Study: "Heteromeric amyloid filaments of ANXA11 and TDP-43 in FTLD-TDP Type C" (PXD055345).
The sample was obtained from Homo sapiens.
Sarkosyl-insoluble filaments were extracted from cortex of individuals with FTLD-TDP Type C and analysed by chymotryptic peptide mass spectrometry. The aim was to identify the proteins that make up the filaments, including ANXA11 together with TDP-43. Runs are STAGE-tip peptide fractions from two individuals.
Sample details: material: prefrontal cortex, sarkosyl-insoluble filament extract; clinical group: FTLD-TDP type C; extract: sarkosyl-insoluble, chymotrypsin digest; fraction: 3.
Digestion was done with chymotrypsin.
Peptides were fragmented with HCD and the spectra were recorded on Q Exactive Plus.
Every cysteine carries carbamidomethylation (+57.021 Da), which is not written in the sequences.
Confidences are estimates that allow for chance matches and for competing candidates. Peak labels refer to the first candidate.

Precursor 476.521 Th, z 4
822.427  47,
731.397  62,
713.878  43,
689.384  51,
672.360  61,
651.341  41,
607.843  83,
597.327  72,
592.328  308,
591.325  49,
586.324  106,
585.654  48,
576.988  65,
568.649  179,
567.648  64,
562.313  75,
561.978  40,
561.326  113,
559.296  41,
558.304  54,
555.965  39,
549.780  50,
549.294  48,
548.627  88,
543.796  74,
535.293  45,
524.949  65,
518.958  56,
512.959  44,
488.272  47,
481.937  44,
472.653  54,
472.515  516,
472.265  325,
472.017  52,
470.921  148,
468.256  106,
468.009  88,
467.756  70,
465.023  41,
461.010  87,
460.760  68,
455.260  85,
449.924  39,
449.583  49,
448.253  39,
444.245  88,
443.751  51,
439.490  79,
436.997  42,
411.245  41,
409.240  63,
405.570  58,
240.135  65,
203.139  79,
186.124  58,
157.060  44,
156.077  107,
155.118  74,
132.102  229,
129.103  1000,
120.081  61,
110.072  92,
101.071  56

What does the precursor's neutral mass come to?
1902.055 Da, the result of (m/z minus 1.00728) times 4.

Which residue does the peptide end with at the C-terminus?
The residue is leucine or isoleucine (L/I).

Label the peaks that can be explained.
101.071 [imm(Q)] | 120.081 [b3-H2O^2] | 132.102 [y1] | 203.139 [y2] | 240.135 [b3-NH3] | 405.570 [b12^3] | 409.240 [y7^2] | 443.751 [b9^2] | 448.253 [b13^3] | 472.017 [prec-H2O^4] | 472.265 [prec-NH3^4] | 472.515 [prec-NH3^4+i] | 481.937 [b14^3] | 535.293 [b11-NH3^2] | 543.796 [b11^2] | 561.326 [y5] | 567.648 [b16^3] | 568.649 [y16^3] | 591.325 [b17^3] | 592.328 [y17^3] | 607.843 [b12^2] | 672.360 [y6-NH3] | 689.384 [y6] | 713.878 [b14-NH3^2] | 731.397 [y13^2]

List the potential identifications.
KAGGKSTKQAEKQTKEAL [0.99]